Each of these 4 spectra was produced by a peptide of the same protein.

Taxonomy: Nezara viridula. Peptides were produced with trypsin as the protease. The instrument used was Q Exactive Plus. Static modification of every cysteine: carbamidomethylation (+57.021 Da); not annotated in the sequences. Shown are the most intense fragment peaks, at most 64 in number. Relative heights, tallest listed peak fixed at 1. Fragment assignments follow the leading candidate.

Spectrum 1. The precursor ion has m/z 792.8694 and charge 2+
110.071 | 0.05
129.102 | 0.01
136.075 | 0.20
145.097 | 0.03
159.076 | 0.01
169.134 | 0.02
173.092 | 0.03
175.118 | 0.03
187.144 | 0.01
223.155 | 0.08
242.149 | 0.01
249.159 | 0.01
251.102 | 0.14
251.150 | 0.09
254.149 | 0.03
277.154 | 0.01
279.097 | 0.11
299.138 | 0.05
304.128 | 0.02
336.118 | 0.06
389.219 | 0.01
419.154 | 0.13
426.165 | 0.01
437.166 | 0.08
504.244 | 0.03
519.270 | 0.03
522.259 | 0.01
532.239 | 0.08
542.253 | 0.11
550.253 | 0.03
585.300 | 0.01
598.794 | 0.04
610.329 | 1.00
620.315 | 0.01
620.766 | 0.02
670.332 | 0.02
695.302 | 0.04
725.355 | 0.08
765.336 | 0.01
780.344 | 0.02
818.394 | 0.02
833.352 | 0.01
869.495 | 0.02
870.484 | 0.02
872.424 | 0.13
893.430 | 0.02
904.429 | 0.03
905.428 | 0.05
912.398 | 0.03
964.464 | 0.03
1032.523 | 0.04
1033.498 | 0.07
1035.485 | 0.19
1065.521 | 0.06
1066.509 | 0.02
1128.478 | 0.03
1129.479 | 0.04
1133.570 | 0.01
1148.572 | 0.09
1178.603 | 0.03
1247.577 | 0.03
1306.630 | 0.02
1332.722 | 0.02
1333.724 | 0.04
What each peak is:
175.118: y1
610.329: y6
725.355: y7
872.424: y8
1035.485: y9
1148.572: y10
1306.630: y12
279.097: b2
336.118: b3
437.166: b4
550.253: b5
419.154: b4-H2O
532.239: b5-H2O
695.302: b6-H2O
251.102: a2
522.259: a5
159.076: int. GT
249.159: int. LY-CO
277.154: int. LY
426.165: int. YFD
136.075: immonium Y
Likeliest peptide: DYGTLYFDPPSGPR (confidence 0.99)
Likely also present: HLHTLDHNDIITALCFSPNR (3+, m/z 792.06): b2 251.150, y5 620.315, y6 780.344, y7 893.430, y8 964.464, y10 1178.603

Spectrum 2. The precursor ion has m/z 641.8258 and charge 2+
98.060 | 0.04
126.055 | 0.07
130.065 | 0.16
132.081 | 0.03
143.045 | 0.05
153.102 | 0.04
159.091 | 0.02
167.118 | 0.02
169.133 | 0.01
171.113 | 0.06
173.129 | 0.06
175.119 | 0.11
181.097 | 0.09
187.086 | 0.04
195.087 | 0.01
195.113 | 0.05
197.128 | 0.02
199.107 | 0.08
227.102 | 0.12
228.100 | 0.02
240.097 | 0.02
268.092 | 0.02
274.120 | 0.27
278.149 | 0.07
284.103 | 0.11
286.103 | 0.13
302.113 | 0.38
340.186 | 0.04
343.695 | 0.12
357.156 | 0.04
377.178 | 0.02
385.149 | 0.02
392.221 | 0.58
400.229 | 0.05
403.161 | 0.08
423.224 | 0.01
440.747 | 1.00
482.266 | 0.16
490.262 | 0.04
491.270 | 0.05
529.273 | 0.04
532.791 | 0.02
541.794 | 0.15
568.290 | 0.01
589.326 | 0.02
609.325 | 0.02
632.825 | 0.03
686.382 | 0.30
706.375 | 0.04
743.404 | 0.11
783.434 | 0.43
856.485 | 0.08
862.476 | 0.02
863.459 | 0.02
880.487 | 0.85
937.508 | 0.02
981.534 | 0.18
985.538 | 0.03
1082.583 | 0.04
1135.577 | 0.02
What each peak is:
175.119: y1
377.178: y3
490.262: y4
589.326: y5
686.382: y6
343.695: y6++
783.434: y7
392.221: y7++
880.487: y8
440.747: y8++
981.534: y9
491.270: y9++
302.113: b2
403.161: b3
862.476: y8-H2O
863.459: y8-NH3
482.266: y9-H2O++
284.103: b2-H2O
385.149: b3-H2O
274.120: a2
632.825: precursor-H2O++
167.118: int. PP-CO
169.133: int. PV-CO
171.113: int. TP-CO
181.097: int. TP-H2O
195.113: int. PP
197.128: int. PV
199.107: int. TP
609.325: int. PPVISD
159.091: immonium W
Likeliest peptide: DWTPPPVISDR (confidence 0.99)

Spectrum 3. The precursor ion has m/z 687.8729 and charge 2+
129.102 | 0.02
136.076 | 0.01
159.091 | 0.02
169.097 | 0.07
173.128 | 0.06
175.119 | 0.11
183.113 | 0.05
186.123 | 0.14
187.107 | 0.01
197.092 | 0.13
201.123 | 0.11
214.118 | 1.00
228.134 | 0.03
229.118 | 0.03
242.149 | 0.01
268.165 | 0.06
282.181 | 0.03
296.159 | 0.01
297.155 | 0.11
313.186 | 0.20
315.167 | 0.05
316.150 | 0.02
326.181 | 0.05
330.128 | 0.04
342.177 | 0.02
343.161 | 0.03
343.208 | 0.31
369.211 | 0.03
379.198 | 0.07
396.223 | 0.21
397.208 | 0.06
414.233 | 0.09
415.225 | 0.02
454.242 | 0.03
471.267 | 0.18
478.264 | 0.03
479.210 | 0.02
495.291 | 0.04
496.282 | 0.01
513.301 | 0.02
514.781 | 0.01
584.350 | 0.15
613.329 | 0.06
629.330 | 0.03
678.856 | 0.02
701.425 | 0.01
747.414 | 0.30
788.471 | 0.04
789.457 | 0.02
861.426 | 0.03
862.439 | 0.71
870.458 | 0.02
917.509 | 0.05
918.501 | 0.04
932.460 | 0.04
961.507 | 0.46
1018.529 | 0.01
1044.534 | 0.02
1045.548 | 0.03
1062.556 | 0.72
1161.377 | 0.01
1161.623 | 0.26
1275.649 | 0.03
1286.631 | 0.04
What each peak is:
175.119: y1
343.208: y3
471.267: y4
584.350: y5
747.414: y6
862.439: y7
961.507: y8
1062.556: y9
1161.623: y10
214.118: b2
313.186: b3
414.233: b4
513.301: b5
326.181: y3-NH3
454.242: y4-NH3
629.330: y11-H2O++
197.092: b2-NH3
296.159: b3-NH3
396.223: b4-H2O
397.208: b4-NH3
495.291: b5-H2O
186.123: a2
169.097: int. PA
173.128: int. VT-CO
183.113: int. VT-H2O
201.123: int. VT
242.149: int. IQ
297.155: int. QPA
315.167: int. NVT
316.150: int. TVD
479.210: int. TVDY
136.076: immonium Y
Likeliest peptide: VNVTVDYIQPAR (confidence 0.99)

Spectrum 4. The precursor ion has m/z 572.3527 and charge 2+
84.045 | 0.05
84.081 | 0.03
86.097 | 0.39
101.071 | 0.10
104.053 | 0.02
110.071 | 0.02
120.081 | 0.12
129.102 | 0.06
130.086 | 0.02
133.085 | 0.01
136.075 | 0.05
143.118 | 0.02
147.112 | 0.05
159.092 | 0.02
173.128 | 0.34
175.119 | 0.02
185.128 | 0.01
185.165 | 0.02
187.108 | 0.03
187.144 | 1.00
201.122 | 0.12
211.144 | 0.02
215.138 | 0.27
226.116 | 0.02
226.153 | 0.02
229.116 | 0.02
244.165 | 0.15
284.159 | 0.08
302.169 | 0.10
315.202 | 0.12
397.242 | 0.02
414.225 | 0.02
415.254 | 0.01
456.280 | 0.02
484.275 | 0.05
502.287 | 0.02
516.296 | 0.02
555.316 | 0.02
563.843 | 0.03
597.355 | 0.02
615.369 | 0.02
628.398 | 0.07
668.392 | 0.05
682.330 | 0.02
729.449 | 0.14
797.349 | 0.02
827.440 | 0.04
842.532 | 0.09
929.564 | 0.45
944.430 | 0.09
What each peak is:
147.112: y1
244.165: y2
315.202: y3
628.398: y6
729.449: y7
842.532: y8
929.564: y9
215.138: b2
302.169: b3
415.254: b4
516.296: b5
129.102: y1-H2O
130.086: y1-NH3
226.153: y2-H2O
456.280: y9-H2O++
284.159: b3-H2O
397.242: b4-H2O
187.144: a2
563.843: precursor-NH3++
173.128: int. LS-CO
185.128: int. IA
201.122: int. LS
84.081: immonium K-NH3
86.097: immonium L/I
Likeliest peptide: TLSLTSLIAPK (confidence 0.99)

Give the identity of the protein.
Staphylococcal nuclease domain-containing protein 1 (NEZAVI_LOCUS5186, A0A9P0EE14).

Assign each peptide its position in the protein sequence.
TLSLTSLIAPK (45-55), DYGTLYFDPPSGPR (105-118), DWTPPPVISDR (331-341), VNVTVDYIQPAR (421-432).

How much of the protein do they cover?
48 of 906 residues covered (5%).